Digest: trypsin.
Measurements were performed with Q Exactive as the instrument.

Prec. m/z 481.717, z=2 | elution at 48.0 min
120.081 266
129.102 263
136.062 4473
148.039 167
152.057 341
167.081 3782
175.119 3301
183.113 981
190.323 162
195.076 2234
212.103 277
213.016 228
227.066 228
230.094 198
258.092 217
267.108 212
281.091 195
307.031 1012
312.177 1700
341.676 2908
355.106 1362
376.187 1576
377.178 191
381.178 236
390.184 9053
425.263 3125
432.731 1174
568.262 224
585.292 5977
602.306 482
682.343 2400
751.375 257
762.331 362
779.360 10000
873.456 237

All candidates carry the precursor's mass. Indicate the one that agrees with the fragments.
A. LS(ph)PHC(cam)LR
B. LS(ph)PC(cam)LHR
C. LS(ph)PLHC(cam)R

Candidate B. Match counts for b and y ions: 5 for A, 7 for B and 5 for C.

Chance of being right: 99%
Matched peaks: 175.119 y1 +R | 312.177 y2 +H | 425.263 y3 +L | 585.292 y4 +C(cam) | 682.343 y5 +P | 341.676 y5^2 | 281.091 b2 +LS(ph) | 568.262 y4-NH3 | 751.375 y6-H3PO4 | 376.187 y6-H3PO4^2 | 183.113 b2-H3PO4 | 432.731 parent-H3PO4^2